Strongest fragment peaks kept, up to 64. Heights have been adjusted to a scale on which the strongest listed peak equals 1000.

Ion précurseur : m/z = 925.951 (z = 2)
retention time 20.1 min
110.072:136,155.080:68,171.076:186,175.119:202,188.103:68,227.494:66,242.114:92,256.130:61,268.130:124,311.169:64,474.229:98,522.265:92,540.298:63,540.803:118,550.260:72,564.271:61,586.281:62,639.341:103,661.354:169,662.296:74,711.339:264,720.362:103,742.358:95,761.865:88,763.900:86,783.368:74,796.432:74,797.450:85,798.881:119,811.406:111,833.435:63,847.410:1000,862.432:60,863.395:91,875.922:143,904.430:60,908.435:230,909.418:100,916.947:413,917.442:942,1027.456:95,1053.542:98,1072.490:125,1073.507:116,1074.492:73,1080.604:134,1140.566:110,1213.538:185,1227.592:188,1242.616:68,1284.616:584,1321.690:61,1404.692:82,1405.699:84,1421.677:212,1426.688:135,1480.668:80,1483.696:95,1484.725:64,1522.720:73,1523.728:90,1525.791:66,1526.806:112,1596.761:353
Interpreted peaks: 110.072 = Imm-H; 175.119 = y1; 188.103 = a2; 311.169 = b3-H2O; 550.260 = b5-NH3; 711.339 = b7; 720.362 = y7; 761.865 = y15++; 916.947 = precursor-H2O++; 917.442 = precursor-NH3++; 1053.542 = y10; 1140.566 = y11; 1227.592 = y12; 1284.616 = y13; 1421.677 = y14; 1522.720 = y15; 1523.728 = y15 isotope
Best hit: QSLTHGSSGYINSSGSLR
Estimated probability: 99%
Lower-ranked matches: none in contention
Formula: C76H123N25O29; Calculated mass: 1849.8919 Da; Bond coverage: 8 of 17; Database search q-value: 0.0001; Observed mass: 1849.887 Da

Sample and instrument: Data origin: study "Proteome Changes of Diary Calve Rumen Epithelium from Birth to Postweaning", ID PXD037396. Source organism: Bos taurus. The digesting enzyme was trypsin. Fragment spectra were generated by HCD and measured on Q Exactive HF.